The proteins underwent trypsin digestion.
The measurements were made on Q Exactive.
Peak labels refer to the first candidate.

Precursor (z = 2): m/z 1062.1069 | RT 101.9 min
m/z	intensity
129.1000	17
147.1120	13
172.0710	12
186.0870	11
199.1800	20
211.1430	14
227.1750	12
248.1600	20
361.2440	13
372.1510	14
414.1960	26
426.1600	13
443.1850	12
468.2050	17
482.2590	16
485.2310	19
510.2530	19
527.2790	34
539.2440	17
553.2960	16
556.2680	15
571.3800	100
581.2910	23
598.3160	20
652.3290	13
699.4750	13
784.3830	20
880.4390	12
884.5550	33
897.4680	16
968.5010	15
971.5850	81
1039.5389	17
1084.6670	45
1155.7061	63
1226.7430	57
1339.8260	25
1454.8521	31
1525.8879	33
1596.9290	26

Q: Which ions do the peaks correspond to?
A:
y1+ +K: 147.1120
y2+ +T: 248.1600
y3+ +I: 361.2440
y5+ +PL: 571.3800
y6+ +K: 699.4750
y8+ +GQ: 884.5550
y9+ +S: 971.5850
y10+ +I: 1084.6670
y11+ +A: 1155.7061
y12+ +A: 1226.7430
y13+ +L: 1339.8260
y14+ +D: 1454.8521
y15+ +A: 1525.8879
y16+ +A: 1596.9290
b2+ +LL: 227.1750
b5+ +DNA: 527.2790
b6+ +A: 598.3160
b8+ +AD: 784.3830
b9+ +L: 897.4680
b10+ +A: 968.5010
b11+ +A: 1039.5389
b5-NH3+: 510.2530
b6-NH3+: 581.2910
b7-NH3+: 652.3290
b9-NH3+: 880.4390
a2+: 199.1800
int(NA): 186.0870
int(PL): 211.1430
int(DNAA): 372.1510
int(LDNA): 414.1960

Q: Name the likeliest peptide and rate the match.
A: LLDNAAADLAAISGQKPLITK (99%)